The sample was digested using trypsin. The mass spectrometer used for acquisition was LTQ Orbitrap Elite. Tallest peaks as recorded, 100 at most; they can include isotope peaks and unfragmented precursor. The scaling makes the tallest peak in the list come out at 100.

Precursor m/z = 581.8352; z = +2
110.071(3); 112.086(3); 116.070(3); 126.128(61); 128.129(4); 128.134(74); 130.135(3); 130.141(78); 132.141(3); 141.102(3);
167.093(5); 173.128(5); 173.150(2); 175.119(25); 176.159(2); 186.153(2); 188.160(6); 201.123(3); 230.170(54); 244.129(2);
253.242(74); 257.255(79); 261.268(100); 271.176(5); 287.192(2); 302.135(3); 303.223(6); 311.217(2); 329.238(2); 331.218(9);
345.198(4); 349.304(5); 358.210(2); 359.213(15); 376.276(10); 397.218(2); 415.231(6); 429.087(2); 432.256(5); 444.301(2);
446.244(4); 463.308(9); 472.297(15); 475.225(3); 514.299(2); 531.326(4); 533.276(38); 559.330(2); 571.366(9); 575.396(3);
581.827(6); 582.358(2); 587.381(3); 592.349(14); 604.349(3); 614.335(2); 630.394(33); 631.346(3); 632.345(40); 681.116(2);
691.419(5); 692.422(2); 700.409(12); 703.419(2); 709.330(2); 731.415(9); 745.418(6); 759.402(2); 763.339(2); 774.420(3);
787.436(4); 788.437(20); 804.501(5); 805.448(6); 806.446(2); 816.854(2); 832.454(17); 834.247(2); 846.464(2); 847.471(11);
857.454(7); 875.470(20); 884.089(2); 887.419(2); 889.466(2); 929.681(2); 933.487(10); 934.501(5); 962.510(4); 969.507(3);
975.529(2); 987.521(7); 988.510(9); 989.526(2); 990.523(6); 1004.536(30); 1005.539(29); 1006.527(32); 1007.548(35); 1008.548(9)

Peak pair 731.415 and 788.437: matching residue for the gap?
The residue mass of glycine (G) is 57.021, which matches the gap of 57.022.

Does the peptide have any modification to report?
Yes, it is modified: a TMT 6/10/11-plex tag on the N-terminus.

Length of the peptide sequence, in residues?
9 amino acid residues.

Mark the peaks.
112.086 immonium R-NH3, 126.128 tag reporter, 128.129 tag reporter, 128.134 tag reporter, 130.135 tag reporter, 130.141 tag reporter, 175.119 y1, 230.170 cleaved tag, 244.129 int(VGS), 271.176 y2-NH3, 302.135 int(SDV), 303.223 a1, 331.218 b1, 358.210 y3-NH3, 415.231 y4-NH3, 432.256 y4, 514.299 y5-NH3, 531.326 y5, 533.276 b3, 604.349 a4, 614.335 b4-H2O, 630.394 y6, 632.345 b4, 703.419 a5, 731.415 b5, 745.418 y7, 788.437 b6, 832.454 y8, 847.471 a7, 857.454 b7-H2O, 875.470 b7

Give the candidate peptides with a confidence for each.
(+229.16)-TSDVVGSIR 0.99

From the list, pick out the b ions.
b1, b3, b4, b5, b6 and b7.

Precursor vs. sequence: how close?
The computed m/z is 581.8351; the error is therefore +0.2 ppm.